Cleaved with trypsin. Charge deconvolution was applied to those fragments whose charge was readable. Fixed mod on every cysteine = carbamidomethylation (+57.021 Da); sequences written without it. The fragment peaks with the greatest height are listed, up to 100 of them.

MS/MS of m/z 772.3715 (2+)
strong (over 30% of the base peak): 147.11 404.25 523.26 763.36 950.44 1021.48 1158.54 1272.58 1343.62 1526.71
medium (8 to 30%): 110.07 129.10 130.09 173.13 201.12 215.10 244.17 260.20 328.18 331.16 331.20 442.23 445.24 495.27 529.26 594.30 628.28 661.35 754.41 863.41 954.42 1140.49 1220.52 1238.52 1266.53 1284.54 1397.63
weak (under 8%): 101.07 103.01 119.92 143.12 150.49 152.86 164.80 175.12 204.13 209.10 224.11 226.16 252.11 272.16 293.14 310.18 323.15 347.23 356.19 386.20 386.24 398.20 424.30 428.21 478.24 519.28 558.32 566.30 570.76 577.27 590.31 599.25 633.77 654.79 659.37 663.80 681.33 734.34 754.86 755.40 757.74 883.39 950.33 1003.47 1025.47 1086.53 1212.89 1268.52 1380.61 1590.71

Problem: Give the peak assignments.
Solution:
110.07  immonium H
129.10  y1-H2O+
130.09  y1-NH3+
147.11  y1+
173.13  a2+
201.12  b2+
209.10  internal HA
224.11  internal NH-CO
244.17  a3+
252.11  internal NH
260.20  y2+
272.16  b3+
323.15  internal ANH
347.23  y3+
386.20  b4+
386.24  y4-H2O+
404.25  y4+
495.27  a5+
519.28  y5+
523.26  b5+
566.30  a6+
570.76  y12-H2O++
577.27  b6-NH3+
590.31  y6+
594.30  b6+
599.25  b13++
628.28  y13-NH3++
633.77  b14-H2O++
661.35  y7+
663.80  y14-NH3++
681.33  b7+
763.36  precursor-H2O++
863.41  y9+
883.39  b9+
950.44  y10+
954.42  b10+
1003.47  y11-H2O+
1021.48  y11+
1025.47  b11+
1140.49  b12+
1158.54  y12+
1266.53  b14-H2O+
1272.58  y13+
1284.54  b14+
1343.62  y14+
1380.61  b15-NH3+
1397.63  b15+

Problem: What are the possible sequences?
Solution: SLANHASSDAADGSIK
Confidence: 0.99
Also possible: none